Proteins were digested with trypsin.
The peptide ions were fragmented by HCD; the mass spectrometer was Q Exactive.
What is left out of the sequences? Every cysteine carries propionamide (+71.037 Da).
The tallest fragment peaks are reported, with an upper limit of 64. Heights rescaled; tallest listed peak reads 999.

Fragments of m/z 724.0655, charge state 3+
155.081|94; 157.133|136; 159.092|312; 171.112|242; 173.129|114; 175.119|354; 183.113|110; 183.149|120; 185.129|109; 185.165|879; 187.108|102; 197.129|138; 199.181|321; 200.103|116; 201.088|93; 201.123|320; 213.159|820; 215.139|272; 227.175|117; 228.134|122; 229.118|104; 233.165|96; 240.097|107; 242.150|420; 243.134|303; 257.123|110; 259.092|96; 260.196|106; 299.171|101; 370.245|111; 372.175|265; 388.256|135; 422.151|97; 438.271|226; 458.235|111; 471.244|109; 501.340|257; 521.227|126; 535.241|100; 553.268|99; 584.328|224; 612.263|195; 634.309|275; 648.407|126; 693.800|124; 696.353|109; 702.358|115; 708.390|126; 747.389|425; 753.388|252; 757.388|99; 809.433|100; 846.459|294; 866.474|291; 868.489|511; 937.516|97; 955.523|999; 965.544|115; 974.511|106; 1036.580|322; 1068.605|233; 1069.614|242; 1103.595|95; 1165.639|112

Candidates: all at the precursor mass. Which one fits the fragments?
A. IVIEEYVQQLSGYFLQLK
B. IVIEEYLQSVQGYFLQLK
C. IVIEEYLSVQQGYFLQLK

The answer is IVIEEYVQQLSGYFLQLK, option A.

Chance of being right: 0.99
Assignments: 260.20 -> y2, 388.26 -> y3, 501.34 -> y4, 648.41 -> y5, 868.49 -> y7, 955.52 -> y8, 1068.61 -> y9, 213.16 -> b2, 584.33 -> b5, 747.39 -> b6, 846.46 -> b7, 974.51 -> b8, 370.25 -> y3-18, 937.52 -> y8-18, 185.17 -> a2, 372.18 -> int(IEE), 422.15 -> int(EEY), 471.24 -> int(VIEE), 535.24 -> int(IEEY), 1069.61 -> y9 M+1